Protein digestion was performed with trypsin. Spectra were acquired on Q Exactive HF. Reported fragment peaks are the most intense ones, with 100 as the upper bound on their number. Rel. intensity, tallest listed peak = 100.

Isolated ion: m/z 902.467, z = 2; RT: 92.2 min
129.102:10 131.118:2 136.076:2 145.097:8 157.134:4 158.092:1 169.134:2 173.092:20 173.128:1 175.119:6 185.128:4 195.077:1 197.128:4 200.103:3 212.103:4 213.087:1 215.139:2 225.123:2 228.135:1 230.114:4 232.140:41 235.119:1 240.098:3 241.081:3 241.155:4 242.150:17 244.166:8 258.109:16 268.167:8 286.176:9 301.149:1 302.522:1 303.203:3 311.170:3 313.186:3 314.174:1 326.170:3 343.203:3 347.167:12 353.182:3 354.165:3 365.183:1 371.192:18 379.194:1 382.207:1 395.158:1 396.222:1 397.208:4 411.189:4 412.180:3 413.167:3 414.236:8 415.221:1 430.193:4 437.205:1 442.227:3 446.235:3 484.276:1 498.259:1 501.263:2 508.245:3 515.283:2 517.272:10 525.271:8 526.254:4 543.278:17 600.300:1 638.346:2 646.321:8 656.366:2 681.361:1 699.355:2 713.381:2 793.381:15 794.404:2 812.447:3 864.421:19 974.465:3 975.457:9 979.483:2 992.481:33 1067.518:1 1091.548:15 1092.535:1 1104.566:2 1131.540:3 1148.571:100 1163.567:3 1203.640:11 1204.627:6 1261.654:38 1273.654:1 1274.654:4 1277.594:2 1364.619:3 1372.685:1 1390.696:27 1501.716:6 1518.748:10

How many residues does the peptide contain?
Residues: 17.

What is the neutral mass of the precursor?
M = (m/z − 1.00728) × 2 = 1802.919 Da.

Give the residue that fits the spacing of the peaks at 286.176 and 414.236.
The two peaks differ by 128.060; this matches glutamine (Q), residue mass 128.059.

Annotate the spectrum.
y1 at 175.119, y2 at 232.140, y3 at 347.167, y4 at 446.235, y5 at 517.272, y6 at 646.321, y7 at 793.381, y8 at 864.421, y9 at 992.481, y10 at 1091.548, y11 at 1148.571, y12 at 1261.654, y13 at 1390.696, y14 at 1518.748, b2 at 173.092, b3 at 286.176, b4 at 414.236, b5 at 543.278, b6 at 656.366, b7 at 713.381, b8 at 812.447, y1-17 at 158.092, y9-18 at 974.465, y9-17 at 975.457, y11-17 at 1131.540, y13-18 at 1372.685, y14-17 at 1501.716, b3-18 at 268.167, b4-18 at 396.222, b4-17 at 397.208, b5-18 at 525.271, b5-17 at 526.254, b6-18 at 638.346, a2 at 145.097, a5 at 515.283, int AI-28 at 157.134, int AI at 185.128, int QA at 200.103, int VQ at 228.135, int QE-28 at 230.114, int QE-18 at 240.098, int IQ at 242.150, int QE at 258.109, int AIQ at 313.186, int IQE-18 at 353.182, int IQE at 371.192, int AIQE at 442.227, int IQEI at 484.276

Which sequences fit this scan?
* TAIQEIGVQAFEAVDGR, probability 99%

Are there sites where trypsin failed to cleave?
None.

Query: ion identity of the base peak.
The ion at m/z 1148.571 is y11, corresponding to the last 11 residues (GVQAFEAVDGR), charge 1+.